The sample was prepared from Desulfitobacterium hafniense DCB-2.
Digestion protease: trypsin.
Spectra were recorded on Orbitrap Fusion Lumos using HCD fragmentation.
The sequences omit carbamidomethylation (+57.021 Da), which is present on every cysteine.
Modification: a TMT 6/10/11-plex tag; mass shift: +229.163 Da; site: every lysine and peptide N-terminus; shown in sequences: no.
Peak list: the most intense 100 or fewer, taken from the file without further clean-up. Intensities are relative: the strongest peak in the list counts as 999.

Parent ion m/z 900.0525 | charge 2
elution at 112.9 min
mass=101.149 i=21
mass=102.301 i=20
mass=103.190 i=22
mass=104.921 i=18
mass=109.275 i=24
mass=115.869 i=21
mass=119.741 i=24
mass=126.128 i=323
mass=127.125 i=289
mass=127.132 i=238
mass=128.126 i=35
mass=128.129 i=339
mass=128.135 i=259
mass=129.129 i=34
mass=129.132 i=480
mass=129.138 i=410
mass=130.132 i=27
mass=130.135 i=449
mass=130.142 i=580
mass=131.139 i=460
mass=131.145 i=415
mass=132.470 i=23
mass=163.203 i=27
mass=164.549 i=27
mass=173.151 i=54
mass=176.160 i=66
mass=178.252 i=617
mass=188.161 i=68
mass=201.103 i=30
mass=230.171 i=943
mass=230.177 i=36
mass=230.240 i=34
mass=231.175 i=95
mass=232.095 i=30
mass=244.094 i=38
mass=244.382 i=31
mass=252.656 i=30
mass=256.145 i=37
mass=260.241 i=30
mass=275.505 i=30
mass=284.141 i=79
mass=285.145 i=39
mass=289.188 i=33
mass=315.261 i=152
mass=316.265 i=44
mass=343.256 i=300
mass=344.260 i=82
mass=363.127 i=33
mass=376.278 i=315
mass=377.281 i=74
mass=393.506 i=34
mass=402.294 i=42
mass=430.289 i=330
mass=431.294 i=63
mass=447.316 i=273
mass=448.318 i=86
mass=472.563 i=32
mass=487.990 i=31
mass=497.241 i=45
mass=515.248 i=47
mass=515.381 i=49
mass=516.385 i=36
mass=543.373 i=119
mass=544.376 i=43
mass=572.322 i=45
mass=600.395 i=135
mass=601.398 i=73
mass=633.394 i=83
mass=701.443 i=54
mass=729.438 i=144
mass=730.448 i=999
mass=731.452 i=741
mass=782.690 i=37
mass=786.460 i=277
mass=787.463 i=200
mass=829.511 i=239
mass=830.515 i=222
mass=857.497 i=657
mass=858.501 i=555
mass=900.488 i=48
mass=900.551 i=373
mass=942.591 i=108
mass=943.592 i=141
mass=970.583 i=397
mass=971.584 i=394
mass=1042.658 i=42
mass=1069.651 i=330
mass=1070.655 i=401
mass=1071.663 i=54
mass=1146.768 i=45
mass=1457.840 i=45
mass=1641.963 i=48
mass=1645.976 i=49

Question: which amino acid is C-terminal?
Lysine, i.e. K.

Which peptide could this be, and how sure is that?
LSLGEGAIVPWAK 0.99

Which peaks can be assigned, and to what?
126.128: reporter | 127.125: reporter | 127.132: reporter | 128.126: reporter | 128.129: reporter | 128.135: reporter | 129.129: reporter | 129.132: reporter | 129.138: reporter | 130.132: reporter | 130.135: reporter | 130.142: reporter | 131.139: reporter | 131.145: reporter | 230.171: whole tag | 231.175: whole tag isotope | 244.094: int GEG | 256.145: int PW-CO | 284.141: int PW | 315.261: a1 | 316.265: a1 isotope | 343.256: b1 | 344.260: b1 isotope | 376.278: y1 | 377.281: y1 isotope | 402.294: a2 | 430.289: b2 | 431.294: b2 isotope | 447.316: y2 | 448.318: y2 isotope | 515.381: a3 | 516.385: a3 isotope | 543.373: b3 | 544.376: b3 isotope | 600.395: b4 | 601.398: b4 isotope | 633.394: y3 | 701.443: a5 | 729.438: b5 | 730.448: y4 | 731.452: y4 isotope | 786.460: b6 | 787.463: b6 isotope | 829.511: y5 | 830.515: y5 isotope | 857.497: b7 | 858.501: b7 isotope | 942.591: a8 | 970.583: b8 | 971.584: b8 isotope | 1069.651: b9 | 1070.655: y8 | 1071.663: y8 isotope

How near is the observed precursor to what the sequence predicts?
Compared with the calculated m/z (900.0452), the error amounts to +8.1 ppm.

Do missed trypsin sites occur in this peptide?
There are none.